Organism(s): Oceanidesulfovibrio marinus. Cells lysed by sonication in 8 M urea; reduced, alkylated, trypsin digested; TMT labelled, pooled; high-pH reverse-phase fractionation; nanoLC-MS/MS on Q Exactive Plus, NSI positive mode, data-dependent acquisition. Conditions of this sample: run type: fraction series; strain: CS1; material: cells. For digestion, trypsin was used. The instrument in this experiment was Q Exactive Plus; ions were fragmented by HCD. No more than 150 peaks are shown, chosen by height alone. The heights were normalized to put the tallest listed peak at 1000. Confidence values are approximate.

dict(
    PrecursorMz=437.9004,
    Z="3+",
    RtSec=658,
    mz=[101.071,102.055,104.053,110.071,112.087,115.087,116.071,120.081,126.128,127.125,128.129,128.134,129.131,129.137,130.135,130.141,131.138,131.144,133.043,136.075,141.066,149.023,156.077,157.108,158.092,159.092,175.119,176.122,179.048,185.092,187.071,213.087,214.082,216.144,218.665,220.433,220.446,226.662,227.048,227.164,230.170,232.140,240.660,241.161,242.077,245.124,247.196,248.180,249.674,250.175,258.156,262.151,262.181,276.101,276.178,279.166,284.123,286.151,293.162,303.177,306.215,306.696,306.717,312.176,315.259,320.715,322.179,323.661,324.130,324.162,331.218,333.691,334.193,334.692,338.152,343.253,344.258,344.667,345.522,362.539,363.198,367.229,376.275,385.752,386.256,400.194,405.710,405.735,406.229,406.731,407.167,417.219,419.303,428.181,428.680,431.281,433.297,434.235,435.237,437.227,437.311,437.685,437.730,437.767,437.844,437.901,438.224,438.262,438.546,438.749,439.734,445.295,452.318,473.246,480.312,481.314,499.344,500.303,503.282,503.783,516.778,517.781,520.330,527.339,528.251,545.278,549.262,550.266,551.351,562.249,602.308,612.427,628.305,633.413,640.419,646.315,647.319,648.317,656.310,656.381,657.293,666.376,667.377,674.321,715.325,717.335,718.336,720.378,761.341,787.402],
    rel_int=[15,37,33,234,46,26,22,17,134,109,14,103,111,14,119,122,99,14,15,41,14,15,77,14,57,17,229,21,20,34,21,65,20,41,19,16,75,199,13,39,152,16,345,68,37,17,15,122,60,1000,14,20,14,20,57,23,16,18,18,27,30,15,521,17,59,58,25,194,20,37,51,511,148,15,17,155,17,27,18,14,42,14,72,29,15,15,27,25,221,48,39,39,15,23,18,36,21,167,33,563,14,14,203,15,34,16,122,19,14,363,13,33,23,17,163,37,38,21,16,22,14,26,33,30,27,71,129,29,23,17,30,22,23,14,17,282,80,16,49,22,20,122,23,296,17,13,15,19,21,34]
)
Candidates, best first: {"(+229.16)-IHADPDATSR": "99%"}
Calculated mass: 1310.6782 Da
Error: +0.9 ppm
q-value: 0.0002
Measured neutral mass: 1310.679 Da
Residues whose order the peaks leave open: none
What each peak is: 175.119 = y1; 262.151 = y2; 363.198 = y3; 434.235 = y4; 549.262 = y5; 646.315 = y6; 323.661 = y6++; 761.341 = y7; 343.253 = b1; 480.312 = b2; 240.660 = b2++; 551.351 = b3; 276.178 = b3++; 666.376 = b4; 333.691 = b4++; 439.734 = b6++; 157.108 = y1-H2O; 158.092 = y1-NH3; 245.124 = y2-NH3; 628.305 = y6-H2O; 315.259 = a1; 452.318 = a2; 437.901 = precursor+++; 284.123 = int. ADP; 324.130 = int. HAD; 110.071 = H immonium; 112.087 = R-NH3 immonium; 230.170 = whole tag; 126.128 = reporter; 127.125 = reporter; 128.129 = reporter; 128.134 = reporter; 129.131 = reporter; 129.137 = reporter; 130.135 = reporter; 130.141 = reporter; 131.138 = reporter; 131.144 = reporter; 176.122 = y1 isotope; 241.161 = b2++ isotope; 324.162 = y6++ isotope; 334.193 = b4++ isotope; 334.692 = b4++ 2nd isotope; 344.258 = b1 isotope; 435.237 = y4 isotope; 481.314 = b2 isotope; 550.266 = y5 isotope; 647.319 = y6 isotope; 648.317 = y6 2nd isotope; 667.377 = b4 isotope